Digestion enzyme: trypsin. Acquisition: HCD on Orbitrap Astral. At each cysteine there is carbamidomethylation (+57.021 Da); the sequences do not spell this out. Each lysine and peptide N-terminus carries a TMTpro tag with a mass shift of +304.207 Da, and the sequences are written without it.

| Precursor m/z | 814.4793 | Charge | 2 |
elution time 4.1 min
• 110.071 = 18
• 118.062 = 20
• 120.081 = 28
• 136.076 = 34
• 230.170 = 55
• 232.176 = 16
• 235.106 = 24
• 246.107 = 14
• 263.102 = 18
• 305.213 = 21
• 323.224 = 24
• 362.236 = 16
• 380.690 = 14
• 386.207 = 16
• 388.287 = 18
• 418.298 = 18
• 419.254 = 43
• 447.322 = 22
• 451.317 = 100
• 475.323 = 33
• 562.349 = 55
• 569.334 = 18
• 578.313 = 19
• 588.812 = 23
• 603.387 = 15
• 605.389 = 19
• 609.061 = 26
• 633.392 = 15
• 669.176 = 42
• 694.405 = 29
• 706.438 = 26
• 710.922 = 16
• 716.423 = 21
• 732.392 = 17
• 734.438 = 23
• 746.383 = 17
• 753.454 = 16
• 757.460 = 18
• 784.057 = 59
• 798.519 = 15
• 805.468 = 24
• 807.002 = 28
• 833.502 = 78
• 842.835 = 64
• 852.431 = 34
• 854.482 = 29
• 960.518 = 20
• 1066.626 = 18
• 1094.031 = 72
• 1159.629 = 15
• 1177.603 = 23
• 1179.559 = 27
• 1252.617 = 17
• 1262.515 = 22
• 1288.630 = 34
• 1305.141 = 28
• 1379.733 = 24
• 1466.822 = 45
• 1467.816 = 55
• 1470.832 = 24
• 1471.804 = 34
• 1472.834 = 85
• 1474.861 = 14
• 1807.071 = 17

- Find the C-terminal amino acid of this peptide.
  Lysine, written K.

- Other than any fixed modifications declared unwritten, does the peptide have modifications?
  Yes. Mods: deamidation on Q10.

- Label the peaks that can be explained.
  - intact tag, 305.213
- b_1, 362.236
- a_2, 447.322
- y_1, 451.317
- b_2, 475.323
- b_3, 562.349
- b_4, 633.392
- y_4, 694.405
- a_5, 706.438
- b_5-H2O, 716.423
- b_5, 734.438
- precursor-H2O(2+), 805.468
- b_6, 833.502
- y_8, 1066.626
- b_10-H2O, 1159.629

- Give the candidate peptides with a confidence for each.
  1. GLSATVTGGQ(+0.98)K [high, 95%]